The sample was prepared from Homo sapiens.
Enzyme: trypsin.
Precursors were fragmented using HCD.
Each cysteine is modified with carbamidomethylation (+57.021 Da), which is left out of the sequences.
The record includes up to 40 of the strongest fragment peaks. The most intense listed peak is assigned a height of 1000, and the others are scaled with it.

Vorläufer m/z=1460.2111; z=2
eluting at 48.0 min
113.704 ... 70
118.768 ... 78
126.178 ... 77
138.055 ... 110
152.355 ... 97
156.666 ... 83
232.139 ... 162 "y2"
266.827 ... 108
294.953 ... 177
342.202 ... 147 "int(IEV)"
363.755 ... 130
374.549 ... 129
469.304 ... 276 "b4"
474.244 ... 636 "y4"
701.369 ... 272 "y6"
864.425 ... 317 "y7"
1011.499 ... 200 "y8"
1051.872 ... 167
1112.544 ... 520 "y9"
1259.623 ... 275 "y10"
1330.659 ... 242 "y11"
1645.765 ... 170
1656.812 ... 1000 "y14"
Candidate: LIIEVDEYSSNPTQAFTFYNINQGR (confidence 90%)
Modifications: none
Molecular formula: C131H195N33O43
Calculated mass: 2918.4087 Da
Bond coverage: 10 of 24
From protein: Metallophosphoesterase domain-containing protein 1 (MPPED1, O15442)
Location: 43-67